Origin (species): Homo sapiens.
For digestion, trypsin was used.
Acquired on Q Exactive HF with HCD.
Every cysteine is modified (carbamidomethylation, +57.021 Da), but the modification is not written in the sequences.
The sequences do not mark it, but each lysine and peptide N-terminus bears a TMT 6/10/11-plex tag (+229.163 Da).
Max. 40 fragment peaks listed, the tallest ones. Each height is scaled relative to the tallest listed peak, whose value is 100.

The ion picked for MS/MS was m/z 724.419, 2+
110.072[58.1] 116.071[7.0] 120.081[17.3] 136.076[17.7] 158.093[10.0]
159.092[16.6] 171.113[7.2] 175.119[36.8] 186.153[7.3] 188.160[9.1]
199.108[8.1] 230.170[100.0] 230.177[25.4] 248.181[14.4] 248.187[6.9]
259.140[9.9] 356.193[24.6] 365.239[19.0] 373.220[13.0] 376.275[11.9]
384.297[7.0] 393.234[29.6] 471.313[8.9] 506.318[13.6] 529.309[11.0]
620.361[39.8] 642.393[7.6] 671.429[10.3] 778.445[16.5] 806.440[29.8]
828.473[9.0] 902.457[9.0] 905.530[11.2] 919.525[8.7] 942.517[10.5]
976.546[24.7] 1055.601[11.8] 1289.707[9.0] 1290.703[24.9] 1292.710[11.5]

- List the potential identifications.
  YLNWIGVPTR - 99%

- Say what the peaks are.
  136.076  imm Y
158.093  y1-NH3
159.092  imm W
171.113  IG internal
175.119  y1
199.108  PT internal
230.170  cleaved tag
259.140  y2-NH3
356.193  y3-NH3
365.239  a1
373.220  y3
393.234  b1
506.318  b2
529.309  y5
620.361  b3
642.393  y6
778.445  a4
806.440  b4
828.473  y7
919.525  b5
942.517  y8
976.546  b6
1055.601  y9

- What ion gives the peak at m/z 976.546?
  The ion b6 gives the peak at m/z 976.546; it corresponds to the first 6 residues (YLNWIG), charge 1+.